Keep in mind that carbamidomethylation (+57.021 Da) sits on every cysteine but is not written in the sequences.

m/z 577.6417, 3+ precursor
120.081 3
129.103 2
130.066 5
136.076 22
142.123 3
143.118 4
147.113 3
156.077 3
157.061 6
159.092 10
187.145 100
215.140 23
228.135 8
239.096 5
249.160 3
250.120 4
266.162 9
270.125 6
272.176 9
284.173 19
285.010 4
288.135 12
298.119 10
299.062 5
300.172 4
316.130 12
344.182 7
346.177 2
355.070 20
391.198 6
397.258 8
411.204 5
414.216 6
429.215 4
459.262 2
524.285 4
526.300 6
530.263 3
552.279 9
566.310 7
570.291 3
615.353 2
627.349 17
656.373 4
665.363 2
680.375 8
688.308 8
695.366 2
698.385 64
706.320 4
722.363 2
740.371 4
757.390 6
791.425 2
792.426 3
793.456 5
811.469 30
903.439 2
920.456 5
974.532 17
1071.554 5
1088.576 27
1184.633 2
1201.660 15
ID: TLEWLNYIATELHK (secure, 99%)
PTMs: none
Elemental formula: C81H123N19O23
Precursor mass error: -0.4 ppm
Explained intensity: 78%
Bond coverage: 12 of 13
Order not fixed by the main ion series: T1-L2
Ion assignments:
a(2): 187.145
y(6): 698.385
y(7): 811.469
y(9): 1088.576
b(2): 215.140
imm(Y): 136.076
y(2): 284.173
y(5): 627.349
y(8): 974.532
y(10): 1201.660
int EW: 316.130
int EW-CO: 288.135
int EW-H2O: 298.119
imm(W): 159.092
int WL-CO: 272.176
y(2)-H2O: 266.162
int LN: 228.135
y(6)-H2O: 680.375
y(3): 397.258
b(3): 344.182
int LNY: 391.198
int WLN: 414.216
y(4): 526.300
b(6): 757.390
b(7): 920.456
y(9)-NH3: 1071.554
int LEW-H2O: 411.204
y(7)-H2O: 793.456
int LEW: 429.215
int WL: 300.172
b(4): 530.263
y(1): 147.113
y(10)-NH3: 1184.633
y(1)-H2O: 129.103

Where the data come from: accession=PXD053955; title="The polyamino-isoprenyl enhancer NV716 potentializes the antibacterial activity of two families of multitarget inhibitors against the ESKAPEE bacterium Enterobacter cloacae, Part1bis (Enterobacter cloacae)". The sample was sourced from Enterobacter cloacae. Sample conditions: strain: ATCC 23355; material: cell lysate; extract: streptavidin enrichment of click-labelled proteins. Cleavage enzyme: trypsin. MS instrument: Q Exactive Plus. Charge deconvolution was applied to those fragments whose charge was readable.